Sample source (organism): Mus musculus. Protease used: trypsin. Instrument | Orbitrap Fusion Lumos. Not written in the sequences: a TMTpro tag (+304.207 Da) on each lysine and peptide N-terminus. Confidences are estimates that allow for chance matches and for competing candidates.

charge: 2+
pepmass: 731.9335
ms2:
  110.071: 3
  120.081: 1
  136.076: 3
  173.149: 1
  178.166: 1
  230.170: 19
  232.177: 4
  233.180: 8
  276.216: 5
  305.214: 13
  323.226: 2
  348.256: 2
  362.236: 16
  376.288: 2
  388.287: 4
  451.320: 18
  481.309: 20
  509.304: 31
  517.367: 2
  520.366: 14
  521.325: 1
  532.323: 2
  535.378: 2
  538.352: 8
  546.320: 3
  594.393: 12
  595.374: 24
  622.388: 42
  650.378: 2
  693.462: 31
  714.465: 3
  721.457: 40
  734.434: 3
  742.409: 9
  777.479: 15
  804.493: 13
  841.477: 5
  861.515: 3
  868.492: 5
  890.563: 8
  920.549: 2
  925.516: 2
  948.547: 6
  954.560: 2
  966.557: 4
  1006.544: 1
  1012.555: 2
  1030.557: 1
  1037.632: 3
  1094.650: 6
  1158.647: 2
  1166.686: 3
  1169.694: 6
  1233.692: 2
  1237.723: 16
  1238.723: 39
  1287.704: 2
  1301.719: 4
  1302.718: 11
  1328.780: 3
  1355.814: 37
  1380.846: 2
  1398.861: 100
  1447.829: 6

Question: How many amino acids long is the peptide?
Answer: 8 residues long.

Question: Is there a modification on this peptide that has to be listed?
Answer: Yes, it bears oxidation on M5.

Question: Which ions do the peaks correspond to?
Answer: 451.320 -> y1+, 538.352 -> y2+, 595.374 -> y3+, 742.409 -> y4+, 841.477 -> y5+, 954.560 -> y6+, 362.236 -> b1+, 509.304 -> b2+, 622.388 -> b3+, 721.457 -> b4+, 868.492 -> b5+, 925.516 -> b6+, 1012.555 -> b7+, 521.325 -> y2-NH3+, 777.479 -> y5-CH4SO+, 890.563 -> y6-CH4SO+, 1037.632 -> y7-CH4SO+, 804.493 -> b5-CH4SO+, 861.515 -> b6-CH4SO+, 948.547 -> b7-CH4SO+, 481.309 -> a2+, 594.393 -> a3+, 693.462 -> a4+, 120.081 -> Imm-F, 305.214 -> tag ion

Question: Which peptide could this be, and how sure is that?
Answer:
- GFLVM[Oxidation]GSK: 0.99

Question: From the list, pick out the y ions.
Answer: y1, y2, y3, y4, y5 and y6.

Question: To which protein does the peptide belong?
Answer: Band 4.1-like protein 1 (Epb41l1, Q9Z2H5), residues 385 to 392.

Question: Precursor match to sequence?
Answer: Calculated m/z 731.9328 implies an error of +0.9 ppm.

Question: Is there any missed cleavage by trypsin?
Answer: Count: 0.